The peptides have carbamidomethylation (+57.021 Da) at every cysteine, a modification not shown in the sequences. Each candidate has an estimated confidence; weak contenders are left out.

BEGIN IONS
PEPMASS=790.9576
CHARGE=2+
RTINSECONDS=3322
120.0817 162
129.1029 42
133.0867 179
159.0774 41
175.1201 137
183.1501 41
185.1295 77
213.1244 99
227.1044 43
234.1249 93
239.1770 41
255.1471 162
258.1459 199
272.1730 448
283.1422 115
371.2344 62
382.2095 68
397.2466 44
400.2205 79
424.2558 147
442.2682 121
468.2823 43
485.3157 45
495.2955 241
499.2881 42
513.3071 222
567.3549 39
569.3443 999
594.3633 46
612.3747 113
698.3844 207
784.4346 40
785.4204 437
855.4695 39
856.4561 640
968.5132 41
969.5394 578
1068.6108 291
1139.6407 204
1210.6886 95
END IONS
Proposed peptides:
1. TGVLAAVLASQ(deam)PSIPR - confident, 99%
Formula: C70H121N19O22 | Monoisotopic mass: 1579.8934 Da | Source protein: RalBP1-associated Eps domain-containing protein 1 (REPS1, Q96D71) | Position in protein: 724-739 | Precursor neutral mass: 1579.901 Da | Order taken from the database: T1-G2, P12-I14
Peak annotations: y1 = 175.1201, y2 = 272.1730, y5 = 569.3443, y6 = 698.3844, y7 = 785.4204, y8 = 856.4561, y9 = 969.5394, y10 = 1068.6108, y11 = 1139.6407, y12 = 1210.6886, b2 = 159.0774, b3 = 258.1459, b4 = 371.2344, b5 = 442.2682, b6 = 513.3071, b7 = 612.3747, y2-NH3 = 255.1471, b5-H2O = 424.2558, b6-H2O = 495.2955, b7-H2O = 594.3633, int LA = 185.1295, int Q(deam)P = 227.1044

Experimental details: The origin of the sample is Homo sapiens. Protease used: trypsin. Fragmentation mode: HCD.